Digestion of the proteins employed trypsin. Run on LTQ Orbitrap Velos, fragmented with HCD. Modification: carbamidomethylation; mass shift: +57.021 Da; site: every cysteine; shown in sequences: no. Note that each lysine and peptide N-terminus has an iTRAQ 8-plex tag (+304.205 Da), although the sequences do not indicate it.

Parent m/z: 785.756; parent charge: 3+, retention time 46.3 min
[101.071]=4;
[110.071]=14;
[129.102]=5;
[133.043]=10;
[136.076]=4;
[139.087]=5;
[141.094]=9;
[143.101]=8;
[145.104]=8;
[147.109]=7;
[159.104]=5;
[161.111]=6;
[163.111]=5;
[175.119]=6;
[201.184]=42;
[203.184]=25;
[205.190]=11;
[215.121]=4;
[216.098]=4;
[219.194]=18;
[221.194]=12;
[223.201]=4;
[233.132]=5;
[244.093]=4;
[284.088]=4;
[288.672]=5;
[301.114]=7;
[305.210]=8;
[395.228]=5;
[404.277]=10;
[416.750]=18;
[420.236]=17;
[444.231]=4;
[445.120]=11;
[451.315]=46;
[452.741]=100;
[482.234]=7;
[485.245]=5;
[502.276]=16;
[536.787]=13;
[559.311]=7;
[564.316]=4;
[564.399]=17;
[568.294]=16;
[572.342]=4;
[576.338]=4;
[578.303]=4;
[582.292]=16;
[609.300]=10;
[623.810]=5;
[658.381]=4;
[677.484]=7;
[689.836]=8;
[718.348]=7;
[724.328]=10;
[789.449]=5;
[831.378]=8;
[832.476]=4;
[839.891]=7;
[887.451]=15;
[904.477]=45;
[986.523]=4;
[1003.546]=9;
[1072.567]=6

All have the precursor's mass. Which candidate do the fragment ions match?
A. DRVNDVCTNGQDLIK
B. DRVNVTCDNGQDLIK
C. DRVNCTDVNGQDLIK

Option A.

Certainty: 0.99
Matched peaks: 101.071 immonium Q, 133.043 immonium C(cam), 216.098 int. TN, 244.093 int. QD, 288.672 b2^2+, 301.114 int. GQD, 305.210 whole tag, 395.228 b4^2+, 420.236 b1, 444.231 b5-NH3^2+, 451.315 y1, 452.741 b5^2+, 485.245 int. RVND, 502.276 b6^2+, 559.311 b2-NH3, 564.399 y2, 576.338 b2, 582.292 b7^2+, 623.810 b8-H2O^2+, 658.381 b3-NH3, 677.484 y3, 689.836 b9^2+, 718.348 b10^2+, 789.449 b4, 831.378 b12-NH3^2+, 839.891 b12^2+, 887.451 b5-NH3, 904.477 b5, 986.523 b6-NH3, 1003.546 b6